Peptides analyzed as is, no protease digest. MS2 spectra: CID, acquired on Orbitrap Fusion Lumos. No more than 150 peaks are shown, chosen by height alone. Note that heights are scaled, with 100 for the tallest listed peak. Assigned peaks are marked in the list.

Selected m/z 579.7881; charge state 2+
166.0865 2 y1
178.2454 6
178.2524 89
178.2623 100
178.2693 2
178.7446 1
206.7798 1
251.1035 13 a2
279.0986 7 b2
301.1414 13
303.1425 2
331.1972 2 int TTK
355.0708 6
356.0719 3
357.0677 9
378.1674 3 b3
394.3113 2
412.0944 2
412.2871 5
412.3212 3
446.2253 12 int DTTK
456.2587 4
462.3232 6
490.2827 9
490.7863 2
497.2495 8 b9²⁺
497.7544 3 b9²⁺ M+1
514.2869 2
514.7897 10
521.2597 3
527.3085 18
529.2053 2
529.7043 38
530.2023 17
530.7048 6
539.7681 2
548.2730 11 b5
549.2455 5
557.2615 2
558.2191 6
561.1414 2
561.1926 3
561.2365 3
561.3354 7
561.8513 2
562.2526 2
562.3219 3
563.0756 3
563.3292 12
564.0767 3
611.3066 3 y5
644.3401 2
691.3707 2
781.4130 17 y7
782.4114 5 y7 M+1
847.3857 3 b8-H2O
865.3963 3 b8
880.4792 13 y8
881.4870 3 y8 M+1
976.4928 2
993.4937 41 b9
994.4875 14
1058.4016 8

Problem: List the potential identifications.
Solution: DYVGLDTTKF, probability 99%

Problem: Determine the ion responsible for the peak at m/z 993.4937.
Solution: That's b9 at m/z 993.4937, in other words the first 9 residues (DYVGLDTTK), charge 1+.

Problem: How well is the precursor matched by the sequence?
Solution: Theoretical m/z = 579.7875, thus error = +1.0 ppm.

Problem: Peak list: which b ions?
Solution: b2, b3, b5, b8 and b9.